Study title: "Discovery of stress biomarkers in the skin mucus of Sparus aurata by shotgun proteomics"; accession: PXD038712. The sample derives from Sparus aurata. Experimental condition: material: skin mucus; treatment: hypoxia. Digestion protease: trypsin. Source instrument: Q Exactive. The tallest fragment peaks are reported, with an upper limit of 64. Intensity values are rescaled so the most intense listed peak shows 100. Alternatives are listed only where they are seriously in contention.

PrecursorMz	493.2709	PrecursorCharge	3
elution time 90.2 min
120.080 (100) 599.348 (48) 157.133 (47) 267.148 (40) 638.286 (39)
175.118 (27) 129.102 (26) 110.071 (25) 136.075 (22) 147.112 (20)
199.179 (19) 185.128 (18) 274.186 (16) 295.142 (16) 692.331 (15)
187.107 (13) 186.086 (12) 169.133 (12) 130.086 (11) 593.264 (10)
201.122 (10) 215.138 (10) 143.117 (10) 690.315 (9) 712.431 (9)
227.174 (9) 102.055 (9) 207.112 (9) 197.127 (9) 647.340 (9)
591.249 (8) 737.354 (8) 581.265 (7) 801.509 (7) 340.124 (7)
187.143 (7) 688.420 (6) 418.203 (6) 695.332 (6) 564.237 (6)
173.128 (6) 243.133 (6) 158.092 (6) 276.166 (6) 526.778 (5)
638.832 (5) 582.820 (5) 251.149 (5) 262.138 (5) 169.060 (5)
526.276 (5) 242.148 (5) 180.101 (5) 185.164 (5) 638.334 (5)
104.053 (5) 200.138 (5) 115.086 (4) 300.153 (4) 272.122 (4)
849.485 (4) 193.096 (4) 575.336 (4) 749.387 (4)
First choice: ALELSDHLPVEVR (0.99)
Calculated mass: 1476.7936 Da | Error: -1.9 ppm | Residues whose order the peaks leave open: A1-L2, S5-D6, P9-E11
Fragment ions: {"102.055": "Imm-E", "110.071": "Imm-H", "157.133": "a2+", "158.092": "y1-NH3+", "175.118": "y1+", "185.128": "b2+", "274.186": "y2+", "340.124": "int. SDH", "526.276": "y9++", "526.778": "y9++ isotope", "582.820": "y10++", "599.348": "y5+", "638.334": "y11-H2O++", "638.832": "y11-NH3++", "647.340": "y11++", "712.431": "y6+", "849.485": "y7+"}